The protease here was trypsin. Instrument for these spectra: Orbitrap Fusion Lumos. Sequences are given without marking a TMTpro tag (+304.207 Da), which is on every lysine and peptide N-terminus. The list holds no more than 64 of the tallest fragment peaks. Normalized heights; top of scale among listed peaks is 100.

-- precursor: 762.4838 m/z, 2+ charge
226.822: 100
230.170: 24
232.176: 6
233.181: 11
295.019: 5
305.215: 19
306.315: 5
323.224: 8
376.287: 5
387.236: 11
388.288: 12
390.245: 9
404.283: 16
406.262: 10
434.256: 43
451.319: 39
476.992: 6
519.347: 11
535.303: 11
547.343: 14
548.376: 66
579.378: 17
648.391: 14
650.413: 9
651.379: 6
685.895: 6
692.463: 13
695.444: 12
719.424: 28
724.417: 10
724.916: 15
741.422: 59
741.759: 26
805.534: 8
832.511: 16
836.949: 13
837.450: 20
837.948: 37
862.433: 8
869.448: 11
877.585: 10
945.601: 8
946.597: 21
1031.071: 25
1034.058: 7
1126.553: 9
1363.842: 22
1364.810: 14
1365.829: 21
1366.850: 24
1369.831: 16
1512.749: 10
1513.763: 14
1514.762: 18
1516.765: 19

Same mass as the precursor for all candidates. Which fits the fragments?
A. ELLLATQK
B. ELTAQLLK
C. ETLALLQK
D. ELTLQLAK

Best fit: C

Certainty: high, 99%
Annotation: 305.215 -> intact tag, 406.262 -> a1, 434.256 -> b1, 451.319 -> y1, 535.303 -> b2, 579.378 -> y2, 648.391 -> b3, 692.463 -> y3, 719.424 -> b4, 805.534 -> y4, 832.511 -> b5, 945.601 -> b6